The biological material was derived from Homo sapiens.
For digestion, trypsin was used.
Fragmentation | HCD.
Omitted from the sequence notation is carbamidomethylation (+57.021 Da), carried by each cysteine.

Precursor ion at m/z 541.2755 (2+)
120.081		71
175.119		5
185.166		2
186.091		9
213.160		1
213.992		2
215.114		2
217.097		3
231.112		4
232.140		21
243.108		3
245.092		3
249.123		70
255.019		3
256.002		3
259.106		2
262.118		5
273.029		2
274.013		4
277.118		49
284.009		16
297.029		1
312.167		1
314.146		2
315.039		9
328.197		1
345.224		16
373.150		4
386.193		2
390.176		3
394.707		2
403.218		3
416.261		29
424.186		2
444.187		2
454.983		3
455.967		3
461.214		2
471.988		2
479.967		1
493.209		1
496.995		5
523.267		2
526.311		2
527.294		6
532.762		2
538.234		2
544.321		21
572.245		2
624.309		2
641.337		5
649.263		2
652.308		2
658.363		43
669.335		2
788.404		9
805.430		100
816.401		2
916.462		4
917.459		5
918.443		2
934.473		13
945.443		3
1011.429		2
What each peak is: y1+ 175.119, y2+ 232.140, y3+ 345.224, y4+ 416.261, y5+ 544.321, y6+ 658.363, y7+ 805.430, y7++ 403.218, y8+ 934.473, b2+ 277.118, b3+ 424.186, b4+ 538.234, y2-NH3+ 215.114, y3-NH3+ 328.197, y5-NH3+ 527.294, y6-NH3+ 641.337, y7-NH3+ 788.404, y7-NH3++ 394.707, y8-H2O+ 916.462, b2-H2O+ 259.106, b5-NH3+ 649.263, a2+ 249.123, precursor-NH3++ 532.762, internal NQ 243.108, internal FN 262.118, internal NQA 314.146, internal FNQ 390.176, internal FNQA 461.214, Imm-F 120.081
Proposed peptides:
1. FEFNQALGR (99%)
PTMs: none | Calculated mass: 1080.5352 Da | From protein: Ubiquitin carboxyl-terminal hydrolase 25 (USP25, Q9UHP3) | Position in protein: 377-385 | Species: Homo sapiens | Precursor neutral mass: 1080.536 Da | Order not shown by the fragments: none